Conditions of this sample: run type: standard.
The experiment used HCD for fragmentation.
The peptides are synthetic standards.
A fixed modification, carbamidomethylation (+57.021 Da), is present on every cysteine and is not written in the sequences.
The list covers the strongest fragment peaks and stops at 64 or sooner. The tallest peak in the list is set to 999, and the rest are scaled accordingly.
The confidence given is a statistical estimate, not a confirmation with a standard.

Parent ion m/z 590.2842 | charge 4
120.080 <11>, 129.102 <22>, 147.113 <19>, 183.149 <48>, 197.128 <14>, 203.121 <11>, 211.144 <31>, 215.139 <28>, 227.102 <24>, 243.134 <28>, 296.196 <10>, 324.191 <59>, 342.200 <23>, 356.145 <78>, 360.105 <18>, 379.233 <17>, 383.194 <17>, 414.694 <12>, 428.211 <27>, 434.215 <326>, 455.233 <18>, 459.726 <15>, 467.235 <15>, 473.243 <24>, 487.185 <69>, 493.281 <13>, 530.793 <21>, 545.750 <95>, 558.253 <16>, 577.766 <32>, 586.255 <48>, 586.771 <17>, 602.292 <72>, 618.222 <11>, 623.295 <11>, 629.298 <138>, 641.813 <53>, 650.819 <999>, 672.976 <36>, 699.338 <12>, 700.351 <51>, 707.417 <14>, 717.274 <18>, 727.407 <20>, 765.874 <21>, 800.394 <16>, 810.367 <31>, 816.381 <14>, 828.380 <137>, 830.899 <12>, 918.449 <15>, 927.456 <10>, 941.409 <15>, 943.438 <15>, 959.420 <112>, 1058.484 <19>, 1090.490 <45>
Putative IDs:
* ELVMPEEMVPLGDSNSHSMKK [secure, 99%]
Molecular formula: C99H164N26O34S3; Theoretical neutral mass: 2357.1065 Da; Mass error: +0.5 ppm; Matched intensity: 90%; Cleavages seen: 12 of 20; Measured neutral mass: 2357.108 Da
Labelled peaks:
147.113 → y1
493.281 → y4
918.449 → y8
459.726 → y8^2+
1090.490 → y10
545.750 → y10^2+
602.292 → y11^2+
650.819 → y12^2+
434.215 → y12^3+
700.351 → y13^2+
467.235 → y13^3+
765.874 → y14^2+
943.438 → y17^2+
629.298 → y17^3+
672.976 → y18^3+
243.134 → b2
342.200 → b3
473.243 → b4
699.338 → b6
828.380 → b7
959.420 → b8
1058.484 → b9
129.102 → y1-H2O
641.813 → y12-H2O^2+
324.191 → b3-H2O
455.233 → b4-H2O
810.367 → b7-H2O
941.409 → b8-H2O
215.139 → a2
183.149 → PL-CO internal
197.128 → VP internal
211.144 → PL internal
227.102 → PE internal
356.145 → PEE internal
383.194 → PLGD internal
487.185 → MPEE internal
586.255 → PEEMV internal